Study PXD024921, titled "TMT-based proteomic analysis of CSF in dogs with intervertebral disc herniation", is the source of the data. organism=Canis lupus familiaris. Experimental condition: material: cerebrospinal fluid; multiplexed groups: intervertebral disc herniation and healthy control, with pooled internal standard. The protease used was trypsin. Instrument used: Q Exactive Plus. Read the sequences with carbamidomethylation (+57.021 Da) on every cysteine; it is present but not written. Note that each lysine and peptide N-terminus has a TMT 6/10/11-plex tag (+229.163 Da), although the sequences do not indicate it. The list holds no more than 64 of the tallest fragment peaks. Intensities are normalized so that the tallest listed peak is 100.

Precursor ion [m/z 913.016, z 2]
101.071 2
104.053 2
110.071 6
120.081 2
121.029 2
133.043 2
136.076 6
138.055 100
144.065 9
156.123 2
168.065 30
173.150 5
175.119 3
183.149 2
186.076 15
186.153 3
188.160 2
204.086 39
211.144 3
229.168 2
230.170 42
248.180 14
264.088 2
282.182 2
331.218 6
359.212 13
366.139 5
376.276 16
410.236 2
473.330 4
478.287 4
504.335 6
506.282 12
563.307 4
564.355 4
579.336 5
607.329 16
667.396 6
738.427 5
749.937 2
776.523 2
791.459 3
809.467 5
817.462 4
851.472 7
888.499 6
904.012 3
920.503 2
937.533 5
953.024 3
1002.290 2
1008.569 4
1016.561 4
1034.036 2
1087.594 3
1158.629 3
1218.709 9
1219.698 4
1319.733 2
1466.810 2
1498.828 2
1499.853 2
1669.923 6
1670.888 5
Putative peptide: EFTPLAQAAYQK (99%)
Modifications: only the fixed ones; Elemental formula: C79[13C]8H135N17[15N]2O23; Calculated mass: 1824.0187 Da; Intensity explained: 40%; Cleavages seen: 10 of 11; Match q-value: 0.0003; Order taken from the database: P4-L5
What each peak is:
| m/z | ion |
|---|---|
| 230.170 | tag ion |
| 376.276 | y1 |
| 607.329 | b3 |
| 359.212 | b1 |
| 506.282 | b2 |
| 1218.709 | y9 |
| 504.335 | y2 |
| 888.499 | b6 |
| 136.076 | imm(Y) |
| 667.396 | y3 |
| 331.218 | a1 |
| 809.467 | y5 |
| 738.427 | y4 |
| 579.336 | a3 |
| 937.533 | y6 |
| 1008.569 | y7 |
| 817.462 | b5 |
| 1016.561 | b7 |
| 478.287 | a2 |
| 1087.594 | b8 |
| 904.012 | parent-H2O++ |
| 1158.629 | b9 |
| 120.081 | imm(F) |
| 1319.733 | y10 |
| 1466.810 | y11 |
| 282.182 | int. PLA |
| 410.236 | int. PLAQ |
| 101.071 | imm(Q) |
| 920.503 | y6-NH3 |